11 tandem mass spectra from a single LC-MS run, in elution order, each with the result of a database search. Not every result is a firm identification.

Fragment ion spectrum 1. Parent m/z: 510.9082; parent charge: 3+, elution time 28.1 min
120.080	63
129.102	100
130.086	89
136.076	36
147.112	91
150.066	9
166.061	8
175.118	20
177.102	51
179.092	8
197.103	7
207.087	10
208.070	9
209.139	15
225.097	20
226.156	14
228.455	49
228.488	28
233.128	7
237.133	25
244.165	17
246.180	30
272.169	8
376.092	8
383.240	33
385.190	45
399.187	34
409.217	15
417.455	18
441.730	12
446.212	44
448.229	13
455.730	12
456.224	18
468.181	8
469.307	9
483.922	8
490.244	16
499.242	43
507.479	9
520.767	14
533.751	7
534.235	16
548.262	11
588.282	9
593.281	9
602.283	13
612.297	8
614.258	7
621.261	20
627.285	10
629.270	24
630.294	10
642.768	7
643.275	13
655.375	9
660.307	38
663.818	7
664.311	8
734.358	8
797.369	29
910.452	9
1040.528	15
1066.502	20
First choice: GFSRPDHLSC[Trioxidation]HVK - high, 90%
Marked peaks: y1 at 147.112 | y2 at 246.180 | y3 at 383.240 | y4 at 534.235 | y5 at 621.261 | y6 at 734.358 | y11(2+) at 663.818 | b4 at 448.229 | b6 at 660.307 | b7 at 797.369 | b7(2+) at 399.187 | b8 at 910.452 | b8(2+) at 455.730 | b9(2+) at 499.242 | b11(2+) at 643.275 | y1-18 at 129.102 | y1-17 at 130.086 | b9-18(2+) at 490.244 | a2 at 177.102 | internal HV-28 at 209.139 | internal HV at 237.133 | internal SC[Trioxidation]H at 376.092 | immonium F at 120.080

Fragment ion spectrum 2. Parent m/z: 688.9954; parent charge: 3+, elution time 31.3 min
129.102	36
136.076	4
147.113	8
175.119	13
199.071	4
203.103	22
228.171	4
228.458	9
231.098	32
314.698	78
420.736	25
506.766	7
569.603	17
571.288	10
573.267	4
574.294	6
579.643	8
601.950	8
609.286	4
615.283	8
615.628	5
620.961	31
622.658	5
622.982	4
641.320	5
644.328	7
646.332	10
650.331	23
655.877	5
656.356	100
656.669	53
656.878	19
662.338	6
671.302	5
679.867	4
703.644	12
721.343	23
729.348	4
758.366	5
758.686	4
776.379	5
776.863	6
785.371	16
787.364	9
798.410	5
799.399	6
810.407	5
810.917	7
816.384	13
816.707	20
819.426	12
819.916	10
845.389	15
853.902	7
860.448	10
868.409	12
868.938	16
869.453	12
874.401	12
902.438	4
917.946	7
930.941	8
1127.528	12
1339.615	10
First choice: TEVSETARPSS[Phospho]PDTRVPR - moderate, 70%; or TEVSETARPS[Phospho]SPDTRVPR - very low, 10%
Marked peaks (best match): y1 at 175.119 | y5(2+) at 314.698 | y7(2+) at 420.736 | y15(2+) at 868.409 | y16(2+) at 917.946 | b2 at 231.098 | y14-17(2+) at 816.384 | y15-98(2+) at 819.426 | b11-98 at 1127.528 | b13-98 at 1339.615 | a2 at 203.103

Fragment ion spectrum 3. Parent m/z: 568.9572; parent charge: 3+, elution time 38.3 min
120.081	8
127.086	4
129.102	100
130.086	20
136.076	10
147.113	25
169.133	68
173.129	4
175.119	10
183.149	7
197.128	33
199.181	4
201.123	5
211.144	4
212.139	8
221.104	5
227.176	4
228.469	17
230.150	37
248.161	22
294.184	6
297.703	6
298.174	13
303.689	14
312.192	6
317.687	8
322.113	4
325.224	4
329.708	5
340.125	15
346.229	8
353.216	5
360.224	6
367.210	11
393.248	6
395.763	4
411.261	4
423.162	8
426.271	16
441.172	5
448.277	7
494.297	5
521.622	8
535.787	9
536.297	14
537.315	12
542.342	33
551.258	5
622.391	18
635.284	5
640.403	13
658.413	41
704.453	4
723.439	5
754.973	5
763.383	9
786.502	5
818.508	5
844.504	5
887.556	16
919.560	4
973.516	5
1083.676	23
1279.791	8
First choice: TPRIS[Phospho]PPIKEEETK - moderate, 70%; or T[Phospho]PRISPPIKEEETK - very low, 15%
Marked peaks (best match): y1 at 147.113 | y2 at 248.161 | y6 at 763.383 | y8 at 973.516 | b5 at 635.284 | b9(2+) at 535.787 | y1-18 at 129.102 | y1-17 at 130.086 | y2-18 at 230.150 | b5-98 at 537.315 | b6-98(2+) at 317.687 | b8-98 at 844.504 | prec-98(3+) at 536.297

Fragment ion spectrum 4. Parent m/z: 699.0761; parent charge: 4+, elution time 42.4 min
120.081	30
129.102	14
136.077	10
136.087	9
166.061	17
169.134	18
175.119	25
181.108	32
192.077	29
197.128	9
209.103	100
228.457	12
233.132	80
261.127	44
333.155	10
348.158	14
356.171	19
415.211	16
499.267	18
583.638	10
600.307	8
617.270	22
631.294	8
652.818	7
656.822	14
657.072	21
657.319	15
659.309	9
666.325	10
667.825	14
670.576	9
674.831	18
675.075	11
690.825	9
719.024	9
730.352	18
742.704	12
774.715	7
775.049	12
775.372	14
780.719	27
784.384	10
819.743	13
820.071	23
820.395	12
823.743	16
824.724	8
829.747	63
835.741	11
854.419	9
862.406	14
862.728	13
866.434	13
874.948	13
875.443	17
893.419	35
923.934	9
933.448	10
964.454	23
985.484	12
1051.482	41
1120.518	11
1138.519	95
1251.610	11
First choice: AHFNAMFQPSS[Phospho]PTRRPGFSPTSHR - low, 45%; or AHFNAMFQPSSPTRRPGFS[Phospho]PTSHR - very low, 10%; or AHFNAMFQPS[Phospho]SPTRRPGFSPTSHR - very low, 10%
Marked peaks (best match): y1 at 175.119 | y9 at 985.484 | y13(3+) at 499.267 | y16(2+) at 923.934 | y20(3+) at 775.372 | y22(3+) at 862.406 | b2 at 209.103 | b3 at 356.171 | y6-18 at 666.325 | y16-98(2+) at 874.948 | b20-18(2+) at 1138.519 | a2 at 181.108 | internal FNA at 333.155 | immonium F at 120.081 | y16-98(2+) M+1 at 875.443

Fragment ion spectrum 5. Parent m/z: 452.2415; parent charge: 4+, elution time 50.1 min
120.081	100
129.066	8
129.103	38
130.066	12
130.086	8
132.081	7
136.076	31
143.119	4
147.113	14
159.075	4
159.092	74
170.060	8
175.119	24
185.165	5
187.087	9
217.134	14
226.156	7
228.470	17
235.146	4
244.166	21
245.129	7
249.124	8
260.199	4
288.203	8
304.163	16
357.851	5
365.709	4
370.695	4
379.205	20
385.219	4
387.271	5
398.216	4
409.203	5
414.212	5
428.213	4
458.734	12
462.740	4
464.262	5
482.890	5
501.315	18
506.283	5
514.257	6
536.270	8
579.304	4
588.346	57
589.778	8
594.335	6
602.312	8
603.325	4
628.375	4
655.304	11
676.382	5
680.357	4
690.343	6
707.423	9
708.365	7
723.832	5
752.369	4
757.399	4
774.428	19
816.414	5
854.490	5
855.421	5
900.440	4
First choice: FEDGLRHPFIVNHPK - high, 90%
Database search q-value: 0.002
Marked peaks: y1 at 147.113 | y2 at 244.166 | y5 at 594.335 | y6 at 707.423 | y7 at 854.490 | b7 at 855.421 | b7(2+) at 428.213 | y1-18 at 129.103 | y1-17 at 130.086 | y2-18 at 226.156 | a2 at 249.124 | internal IVNH at 464.262 | immonium F at 120.081

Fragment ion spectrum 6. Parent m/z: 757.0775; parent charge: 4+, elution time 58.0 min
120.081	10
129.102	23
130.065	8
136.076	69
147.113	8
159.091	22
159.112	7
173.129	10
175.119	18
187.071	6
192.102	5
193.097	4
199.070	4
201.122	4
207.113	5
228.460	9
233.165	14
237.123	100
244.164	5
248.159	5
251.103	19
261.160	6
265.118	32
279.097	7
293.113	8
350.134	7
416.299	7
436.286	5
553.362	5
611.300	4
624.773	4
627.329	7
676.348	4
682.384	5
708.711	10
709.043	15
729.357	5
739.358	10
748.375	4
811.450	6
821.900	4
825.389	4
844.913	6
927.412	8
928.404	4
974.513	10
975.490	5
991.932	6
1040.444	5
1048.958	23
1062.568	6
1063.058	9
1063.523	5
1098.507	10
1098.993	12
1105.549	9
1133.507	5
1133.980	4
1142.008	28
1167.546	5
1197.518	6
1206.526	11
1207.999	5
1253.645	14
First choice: TYADYESVNECM[Oxidation]E[Dehydrated]GVCKMYEEHLKR - moderate, 70%; or TYADYESVNE[Dehydrated]CM[Oxidation]EGVCKMYEEHLKR - very low, 5%
Marked peaks (best match): y1 at 175.119 | y3 at 416.299 | y4 at 553.362 | y6 at 811.450 | y7 at 974.513 | y8 at 1105.549 | y15(2+) at 927.412 | y16(2+) at 991.932 | y17(2+) at 1048.958 | y18(2+) at 1098.507 | y19(2+) at 1142.008 | y20(2+) at 1206.526 | b2 at 265.118 | y17-17(2+) at 1040.444 | y19-17(2+) at 1133.507 | y20-18(2+) at 1197.518 | a2 at 237.123 | internal AD at 187.071 | internal DY-28 at 251.103 | internal DY at 279.097 | internal YE at 293.113 | internal YAD at 350.134 | immonium Y at 136.076

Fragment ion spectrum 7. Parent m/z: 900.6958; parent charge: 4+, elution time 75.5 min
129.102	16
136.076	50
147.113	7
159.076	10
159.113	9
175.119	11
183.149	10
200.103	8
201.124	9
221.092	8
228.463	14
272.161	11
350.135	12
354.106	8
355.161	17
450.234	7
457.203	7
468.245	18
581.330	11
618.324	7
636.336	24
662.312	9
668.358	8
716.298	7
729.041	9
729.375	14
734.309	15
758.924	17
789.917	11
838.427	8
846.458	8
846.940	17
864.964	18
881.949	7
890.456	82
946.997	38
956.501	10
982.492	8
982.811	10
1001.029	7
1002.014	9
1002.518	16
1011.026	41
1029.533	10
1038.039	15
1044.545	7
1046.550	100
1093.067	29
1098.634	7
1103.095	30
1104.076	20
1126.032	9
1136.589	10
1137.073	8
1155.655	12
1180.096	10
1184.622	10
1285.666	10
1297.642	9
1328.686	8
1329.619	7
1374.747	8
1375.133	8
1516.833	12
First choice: SVS[Phospho]PSPVPLSSNYIAQISNGQQLMSQPQLHRR - moderate, 65%; or S[Phospho]VSPSPVPLSSNYIAQISNGQQLMSQPQLHRR - very low, 10%; or SVSPS[Phospho]PVPLSSNYIAQISNGQQLMSQPQLHRR - very low, 10%
Marked peaks (best match): y1 at 175.119 | y13(2+) at 789.917 | y14(2+) at 846.940 | y15(2+) at 890.456 | y16(2+) at 946.997 | y17(2+) at 1011.026 | y18(2+) at 1046.550 | y19(2+) at 1103.095 | y20(2+) at 1184.622 | b3 at 354.106 | b7 at 734.309 | y14-17(2+) at 838.427 | y15-17(2+) at 881.949 | y17-18(2+) at 1002.014 | y17-17(2+) at 1002.518 | y18-17(2+) at 1038.039 | b7-98 at 636.336 | b7-18 at 716.298 | b13-98 at 1297.642 | a2 at 159.113 | internal AQ at 200.103 | internal LS at 201.124 | internal PVPLSS at 581.330 | internal PLSSNY at 662.312 | immonium Y at 136.076

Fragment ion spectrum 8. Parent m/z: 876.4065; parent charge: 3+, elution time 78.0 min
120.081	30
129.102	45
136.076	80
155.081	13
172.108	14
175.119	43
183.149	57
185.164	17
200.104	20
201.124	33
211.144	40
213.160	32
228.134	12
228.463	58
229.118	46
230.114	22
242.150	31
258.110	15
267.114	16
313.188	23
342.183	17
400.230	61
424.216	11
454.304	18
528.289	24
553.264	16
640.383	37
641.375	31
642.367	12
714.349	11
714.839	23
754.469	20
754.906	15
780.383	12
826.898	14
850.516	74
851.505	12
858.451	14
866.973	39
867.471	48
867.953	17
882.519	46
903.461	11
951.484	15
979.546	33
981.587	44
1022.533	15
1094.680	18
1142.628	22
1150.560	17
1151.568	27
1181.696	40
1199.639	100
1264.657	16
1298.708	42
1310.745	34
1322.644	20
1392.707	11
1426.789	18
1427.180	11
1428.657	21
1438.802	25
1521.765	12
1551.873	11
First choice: VEYPIMYSTDPEN[Deamidated]GHIFNCIQR - very low, 35%; or VEYPIMYSTDPENGHIFNCIQR picked at isotope +1 - very low, 10%
Marked peaks (best match): y1 at 175.119 | y6 at 780.383 | y12 at 1428.657 | y12(2+) at 714.839 | b2 at 229.118 | a2 at 201.124 | immonium F at 120.081 | immonium Y at 136.076

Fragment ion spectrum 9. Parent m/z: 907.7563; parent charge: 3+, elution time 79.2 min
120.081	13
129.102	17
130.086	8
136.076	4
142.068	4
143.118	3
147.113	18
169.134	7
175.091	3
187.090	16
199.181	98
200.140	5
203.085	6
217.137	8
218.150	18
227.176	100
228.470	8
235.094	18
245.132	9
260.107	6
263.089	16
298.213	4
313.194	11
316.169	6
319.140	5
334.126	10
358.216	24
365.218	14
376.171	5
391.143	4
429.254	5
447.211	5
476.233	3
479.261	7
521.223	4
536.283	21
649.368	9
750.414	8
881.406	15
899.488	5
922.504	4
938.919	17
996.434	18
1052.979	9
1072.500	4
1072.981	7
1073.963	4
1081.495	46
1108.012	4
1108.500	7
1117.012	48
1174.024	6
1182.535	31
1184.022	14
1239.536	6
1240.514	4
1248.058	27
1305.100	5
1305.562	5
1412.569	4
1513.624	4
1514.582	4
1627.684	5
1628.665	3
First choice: LLMM[Oxidation]AGIDDCYT[Dehydrated]SARGCTATLGNFAK - very low, 10%; or LLMM[Oxidation]AGID[Dehydrated]DCYTSARGCTATLGNFAK - very low, 10%; or LLMM[Oxidation]AGIDD[Dehydrated]CYTSARGCTATLGNFAK - very low, 10%; or LLMM[Oxidation]AGIDDCYTS[Dehydrated]ARGCTATLGNFAK - very low, 10%
Marked peaks (best match): y1 at 147.113 | y2 at 218.150 | y3 at 365.218 | y4 at 479.261 | y5 at 536.283 | y6 at 649.368 | y7 at 750.414 | y9 at 922.504 | y23(2+) at 1182.535 | y24(2+) at 1248.058 | b2 at 227.176 | b3 at 358.216 | y1-18 at 129.102 | y1-17 at 130.086 | y2-18 at 200.140 | y24-17(2+) at 1239.536 | a2 at 199.181 | internal LM-28 at 217.137 | internal LM at 245.132 | internal GNF at 319.140 | immonium F at 120.081 | immonium Y at 136.076

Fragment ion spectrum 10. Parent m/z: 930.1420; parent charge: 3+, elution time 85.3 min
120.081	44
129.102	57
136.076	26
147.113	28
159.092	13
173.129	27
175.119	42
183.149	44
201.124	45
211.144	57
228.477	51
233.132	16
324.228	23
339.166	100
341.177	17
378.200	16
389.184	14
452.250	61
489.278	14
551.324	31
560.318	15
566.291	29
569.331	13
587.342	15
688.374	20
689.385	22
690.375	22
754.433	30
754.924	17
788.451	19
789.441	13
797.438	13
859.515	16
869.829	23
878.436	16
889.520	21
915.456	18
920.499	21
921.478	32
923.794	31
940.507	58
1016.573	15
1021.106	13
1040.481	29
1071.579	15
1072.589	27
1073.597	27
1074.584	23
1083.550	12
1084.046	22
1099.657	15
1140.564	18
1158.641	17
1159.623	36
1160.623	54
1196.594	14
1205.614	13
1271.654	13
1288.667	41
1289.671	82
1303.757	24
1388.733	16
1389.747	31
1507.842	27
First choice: ELWDRLQIPEEEREAVATIMSGSK picked at isotope +1 - low, 40%; or PDLQLQDRYEEIDLETGILESRR - very low, 15%
Marked peaks (best match): y1 at 147.113 | y4 at 378.200 | b18(2+) at 1083.550 | b20(2+) at 1205.614 | y1-18 at 129.102 | y17-17(2+) at 915.456 | b20-18(2+) at 1196.594 | prec-18(3+) at 923.794 | immonium W at 159.092 | b18(2+) M+1 at 1084.046

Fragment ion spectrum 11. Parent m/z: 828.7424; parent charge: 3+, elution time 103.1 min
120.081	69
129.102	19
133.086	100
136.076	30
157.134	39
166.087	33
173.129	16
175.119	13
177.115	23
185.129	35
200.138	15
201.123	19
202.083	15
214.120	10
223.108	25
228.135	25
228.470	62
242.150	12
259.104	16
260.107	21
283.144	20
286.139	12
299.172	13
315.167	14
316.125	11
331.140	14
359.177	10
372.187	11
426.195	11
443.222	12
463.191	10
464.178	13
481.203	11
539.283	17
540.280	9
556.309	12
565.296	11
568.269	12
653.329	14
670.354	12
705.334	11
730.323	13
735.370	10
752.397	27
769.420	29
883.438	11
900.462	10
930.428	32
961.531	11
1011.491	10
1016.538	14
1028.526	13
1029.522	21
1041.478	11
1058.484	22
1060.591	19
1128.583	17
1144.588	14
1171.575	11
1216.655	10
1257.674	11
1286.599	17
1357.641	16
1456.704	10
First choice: none found

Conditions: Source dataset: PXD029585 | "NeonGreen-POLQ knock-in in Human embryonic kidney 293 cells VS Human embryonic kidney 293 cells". This sample is of Homo sapiens origin. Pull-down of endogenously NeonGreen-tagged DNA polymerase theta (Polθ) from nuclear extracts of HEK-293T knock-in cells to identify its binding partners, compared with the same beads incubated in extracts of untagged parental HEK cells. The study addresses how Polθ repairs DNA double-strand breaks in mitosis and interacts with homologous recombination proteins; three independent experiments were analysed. Experimental condition: strain: HEK-293T; material: nuclear extract; extract: mNeonGreen-Trap immunoprecipitation. Digestion was done with trypsin. Run on Orbitrap Exploris 480, fragmented with HCD.